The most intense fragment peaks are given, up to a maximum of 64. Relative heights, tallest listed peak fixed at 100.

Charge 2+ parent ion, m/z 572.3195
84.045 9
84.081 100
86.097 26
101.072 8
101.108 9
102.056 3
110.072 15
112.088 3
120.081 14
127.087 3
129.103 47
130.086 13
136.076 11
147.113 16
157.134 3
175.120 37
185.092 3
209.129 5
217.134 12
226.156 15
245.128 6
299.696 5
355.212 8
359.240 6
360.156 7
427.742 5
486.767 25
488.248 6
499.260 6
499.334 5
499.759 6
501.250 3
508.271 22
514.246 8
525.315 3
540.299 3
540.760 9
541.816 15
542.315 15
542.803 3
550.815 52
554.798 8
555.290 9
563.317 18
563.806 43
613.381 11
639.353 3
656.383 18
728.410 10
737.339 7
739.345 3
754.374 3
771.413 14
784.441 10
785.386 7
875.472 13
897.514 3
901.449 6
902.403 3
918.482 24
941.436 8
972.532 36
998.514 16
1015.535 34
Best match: KPFDPERVR
Reliability: very strong
Other possibilities: none
Molecular formula: C51H82N16O14
Precursor mass error: +4.2 ppm
Intensity explained: 48%
Backbone bonds with an ion: 5 of 8
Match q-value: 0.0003
Observed mass: 1142.624 Da
Peak annotations: {"imm E-H2O": 84.05, "imm K-NH3": 84.08, "a1": 101.11, "imm E": 102.06, "imm R-NH3": 112.09, "imm F": 120.08, "y1": 175.12, "b2-NH3": 209.13, "b2": 226.16, "b3-H2O": 355.21, "int(PFD)": 360.16, "b4": 488.25, "y8-NH3++": 499.76, "y8++": 508.27, "precursor-H2O++": 563.32, "precursor-NH3++": 563.81, "y5-NH3": 639.35, "y5": 656.38, "y6": 771.41, "y7-NH3": 901.45, "y7": 918.48, "y8-NH3": 998.51, "y8": 1015.54}

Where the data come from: The sample was prepared from Burkholderia sp. H5.7(2011). Experimental condition: strain: SRS-46; genome: SAMN08567954; material: cells; treatment: untreated (no uranium); dose: 0 µM uranium; time: 1 day; medium: 4 M medium with 0.04% yeast extract. The enzyme used for digestion was trypsin. MS used: Q Exactive.